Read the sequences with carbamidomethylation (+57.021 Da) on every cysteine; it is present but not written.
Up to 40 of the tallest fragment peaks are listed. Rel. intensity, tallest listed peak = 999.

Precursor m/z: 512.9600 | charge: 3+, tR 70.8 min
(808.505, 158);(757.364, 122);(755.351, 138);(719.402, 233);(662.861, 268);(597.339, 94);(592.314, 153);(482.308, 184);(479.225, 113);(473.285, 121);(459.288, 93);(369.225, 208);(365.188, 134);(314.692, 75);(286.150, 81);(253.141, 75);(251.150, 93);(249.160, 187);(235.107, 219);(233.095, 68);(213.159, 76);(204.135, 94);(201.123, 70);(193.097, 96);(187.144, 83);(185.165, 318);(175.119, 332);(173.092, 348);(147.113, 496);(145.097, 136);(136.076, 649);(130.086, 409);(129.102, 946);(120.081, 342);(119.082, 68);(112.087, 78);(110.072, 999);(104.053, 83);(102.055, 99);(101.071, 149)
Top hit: VLGRPITAHLCTAK, probability 90%
Modifications: only the fixed ones; Monoisotopic mass: 1535.8606 Da; Precursor error: -1.6 ppm; Intensity explained: 59%; Source protein: Nuclear prelamin A recognition factor (NARF, Q9UHQ1); Location: 182-195; Protein's organism: Homo sapiens; Measured neutral mass: 1535.858 Da
Marked peaks:
110.072: immonium H
112.087: immonium R-NH3
129.102: y1-H2O
130.086: y1-NH3
145.097: internal TA-CO
147.113: y1
173.092: internal TA
185.165: a2
201.123: y2-NH3
213.159: b2
251.150: internal HL
365.188: y6(2+)
473.285: b9(2+)
479.225: y4
592.314: y5
662.861: y12(2+)
719.402: y13(2+)
808.505: b8

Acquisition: The sample was sourced from Homo sapiens. Sample conditions: strain: primary erythroid progenitor (CFU-E) cells; material: whole cell lysate; clinical group: healthy donor; treatment: unstimulated, growth factor deprived; method: label-free LC-MS/MS, Q Exactive. Proteolytic enzyme: trypsin. Dissociation method: HCD.